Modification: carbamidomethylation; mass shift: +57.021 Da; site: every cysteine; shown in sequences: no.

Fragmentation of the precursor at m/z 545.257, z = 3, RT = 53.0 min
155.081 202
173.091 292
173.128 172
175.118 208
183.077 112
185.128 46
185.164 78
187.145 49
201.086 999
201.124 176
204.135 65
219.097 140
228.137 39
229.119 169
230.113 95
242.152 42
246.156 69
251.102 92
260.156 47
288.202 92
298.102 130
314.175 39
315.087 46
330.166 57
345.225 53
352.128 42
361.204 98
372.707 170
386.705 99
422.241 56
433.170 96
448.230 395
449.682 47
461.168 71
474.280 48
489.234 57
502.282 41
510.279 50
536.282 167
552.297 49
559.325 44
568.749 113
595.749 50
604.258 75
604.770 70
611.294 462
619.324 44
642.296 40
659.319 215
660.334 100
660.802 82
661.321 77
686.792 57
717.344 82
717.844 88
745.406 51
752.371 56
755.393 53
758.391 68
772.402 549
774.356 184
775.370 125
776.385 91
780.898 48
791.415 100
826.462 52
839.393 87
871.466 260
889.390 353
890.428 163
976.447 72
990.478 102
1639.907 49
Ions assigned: 173.091 a2, 175.118 y1, 183.077 b2-H2O, 201.086 b2, 314.175 b3, 568.749 y9(2+), 595.749 y10-NH3(2+), 604.258 y10(2+), 660.802 y11(2+), 717.344 y12(2+), 717.844 y12(2+) iso1, 752.371 y6, 839.393 y7, 976.447 y8
Likeliest peptide: AELLACHSAEYVDR, 99%
Modified residues: only the fixed ones; Formula: C69H108N20O24S; Specificity: one end was not made by the enzyme

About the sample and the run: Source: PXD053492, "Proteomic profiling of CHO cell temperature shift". Origin (species): Cricetulus griseus. The sample: strain: CHO-K1 (monoclonal antibody producing); material: cells; medium: SFM-II; treatment: temperature shift to 31 °C. Enzyme: trypsin. How were the spectra acquired? On Orbitrap Eclipse, using HCD.